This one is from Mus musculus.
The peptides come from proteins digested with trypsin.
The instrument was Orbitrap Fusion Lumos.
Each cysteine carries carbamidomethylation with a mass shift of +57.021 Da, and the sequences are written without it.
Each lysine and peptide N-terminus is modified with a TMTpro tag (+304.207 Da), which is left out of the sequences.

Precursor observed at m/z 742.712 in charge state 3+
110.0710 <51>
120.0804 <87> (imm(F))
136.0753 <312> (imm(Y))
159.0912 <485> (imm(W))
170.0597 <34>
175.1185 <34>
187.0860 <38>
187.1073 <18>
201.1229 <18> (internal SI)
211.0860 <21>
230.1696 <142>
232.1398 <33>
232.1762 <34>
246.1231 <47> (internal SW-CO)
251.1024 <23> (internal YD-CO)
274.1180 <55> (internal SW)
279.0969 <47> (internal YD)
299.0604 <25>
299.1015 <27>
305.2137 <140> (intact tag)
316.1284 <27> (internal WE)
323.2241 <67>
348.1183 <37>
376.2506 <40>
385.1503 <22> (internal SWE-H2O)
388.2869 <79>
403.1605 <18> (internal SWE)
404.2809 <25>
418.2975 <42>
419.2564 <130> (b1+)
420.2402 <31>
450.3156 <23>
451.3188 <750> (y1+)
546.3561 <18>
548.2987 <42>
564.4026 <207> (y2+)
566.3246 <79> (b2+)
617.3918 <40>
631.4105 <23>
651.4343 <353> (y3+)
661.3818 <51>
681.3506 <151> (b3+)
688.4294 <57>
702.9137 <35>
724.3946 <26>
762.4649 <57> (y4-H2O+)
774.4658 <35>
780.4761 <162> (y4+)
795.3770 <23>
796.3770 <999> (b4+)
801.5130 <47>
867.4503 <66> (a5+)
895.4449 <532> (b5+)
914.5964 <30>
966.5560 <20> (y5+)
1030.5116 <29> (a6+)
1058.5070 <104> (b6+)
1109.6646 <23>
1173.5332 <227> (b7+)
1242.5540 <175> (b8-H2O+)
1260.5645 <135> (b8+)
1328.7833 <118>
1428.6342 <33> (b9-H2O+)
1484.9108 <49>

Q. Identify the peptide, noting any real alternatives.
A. {"NFDDVYDSWESIK": "99%"}

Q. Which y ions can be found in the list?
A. y1, y2, y3, y4 and y5.

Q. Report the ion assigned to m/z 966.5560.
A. That peak, m/z 966.5560, is y5+: the last 5 residues (WESIK), charge 1+.

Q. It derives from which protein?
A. Alpha-galactosidase A (Gla, P51569), residues 228 to 240.